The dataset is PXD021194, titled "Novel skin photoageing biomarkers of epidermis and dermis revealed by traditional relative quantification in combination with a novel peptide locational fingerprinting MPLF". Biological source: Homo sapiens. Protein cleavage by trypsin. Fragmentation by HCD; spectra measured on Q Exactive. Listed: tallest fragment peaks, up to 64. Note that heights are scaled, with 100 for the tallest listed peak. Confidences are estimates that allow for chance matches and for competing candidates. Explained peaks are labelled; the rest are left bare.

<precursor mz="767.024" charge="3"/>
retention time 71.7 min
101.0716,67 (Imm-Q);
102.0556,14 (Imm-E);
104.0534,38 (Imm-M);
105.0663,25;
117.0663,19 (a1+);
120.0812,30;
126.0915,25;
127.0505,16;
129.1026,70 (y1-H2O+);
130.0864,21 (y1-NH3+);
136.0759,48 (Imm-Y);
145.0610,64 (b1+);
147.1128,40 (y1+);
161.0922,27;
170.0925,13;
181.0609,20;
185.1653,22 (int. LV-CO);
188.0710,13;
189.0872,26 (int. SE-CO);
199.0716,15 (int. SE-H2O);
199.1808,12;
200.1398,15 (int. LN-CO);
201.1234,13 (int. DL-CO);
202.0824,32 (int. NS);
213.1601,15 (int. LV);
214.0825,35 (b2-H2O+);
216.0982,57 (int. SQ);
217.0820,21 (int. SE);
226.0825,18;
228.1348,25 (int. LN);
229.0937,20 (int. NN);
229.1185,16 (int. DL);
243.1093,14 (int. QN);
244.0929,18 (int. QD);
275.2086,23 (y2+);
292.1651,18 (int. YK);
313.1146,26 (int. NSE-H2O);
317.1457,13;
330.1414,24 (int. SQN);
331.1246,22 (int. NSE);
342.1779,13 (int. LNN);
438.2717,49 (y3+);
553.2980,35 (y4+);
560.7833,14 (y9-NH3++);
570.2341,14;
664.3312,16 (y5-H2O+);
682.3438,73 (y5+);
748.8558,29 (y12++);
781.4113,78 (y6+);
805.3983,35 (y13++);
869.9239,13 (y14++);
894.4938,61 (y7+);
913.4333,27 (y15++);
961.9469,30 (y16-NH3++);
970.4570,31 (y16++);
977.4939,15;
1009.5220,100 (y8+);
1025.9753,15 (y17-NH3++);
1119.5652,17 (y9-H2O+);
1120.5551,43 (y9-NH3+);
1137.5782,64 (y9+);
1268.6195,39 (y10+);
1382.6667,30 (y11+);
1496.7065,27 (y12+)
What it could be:
  [Carbamyl]-TSQNSELNNMQDLVEDYKK - favoured
Precursor neutral mass: 2298.050 Da